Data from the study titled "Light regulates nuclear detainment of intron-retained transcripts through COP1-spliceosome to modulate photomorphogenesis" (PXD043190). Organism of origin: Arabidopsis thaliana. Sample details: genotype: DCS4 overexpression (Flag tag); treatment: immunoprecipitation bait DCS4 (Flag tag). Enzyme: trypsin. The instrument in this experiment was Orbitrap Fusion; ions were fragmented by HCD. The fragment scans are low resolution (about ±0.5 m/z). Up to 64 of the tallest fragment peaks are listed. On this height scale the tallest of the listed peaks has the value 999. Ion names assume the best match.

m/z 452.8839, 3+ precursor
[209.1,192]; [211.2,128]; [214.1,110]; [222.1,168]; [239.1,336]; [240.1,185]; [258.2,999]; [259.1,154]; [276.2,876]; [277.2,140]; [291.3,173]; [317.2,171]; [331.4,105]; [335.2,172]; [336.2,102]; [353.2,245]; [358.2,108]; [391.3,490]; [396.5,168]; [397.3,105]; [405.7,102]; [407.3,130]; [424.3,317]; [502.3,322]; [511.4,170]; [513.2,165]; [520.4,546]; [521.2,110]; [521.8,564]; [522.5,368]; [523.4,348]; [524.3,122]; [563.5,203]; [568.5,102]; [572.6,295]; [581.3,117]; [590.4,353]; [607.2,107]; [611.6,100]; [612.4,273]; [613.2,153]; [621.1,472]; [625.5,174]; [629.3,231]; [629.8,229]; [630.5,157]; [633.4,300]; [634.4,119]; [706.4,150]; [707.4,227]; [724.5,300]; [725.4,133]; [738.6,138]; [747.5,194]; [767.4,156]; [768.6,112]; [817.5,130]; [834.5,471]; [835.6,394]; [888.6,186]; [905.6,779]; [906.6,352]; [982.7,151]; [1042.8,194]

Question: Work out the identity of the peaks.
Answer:
* 276.2 = y2
* 391.3 = y3
* 520.4 = y4
* 633.4 = y5
* 317.2 = y5^2
* 747.5 = y6
* 834.5 = y7
* 905.6 = y8
* 521.8 = y9^2
* 572.6 = y10^2
* 724.5 = b7
* 817.5 = y7-NH3
* 521.2 = y4 isotope
* 634.4 = y5 isotope
* 725.4 = b7 isotope
* 906.6 = y8 isotope

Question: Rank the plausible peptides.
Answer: VNTHASNLEDEK, 99%

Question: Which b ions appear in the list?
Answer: b7.

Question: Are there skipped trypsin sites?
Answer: Count: 0.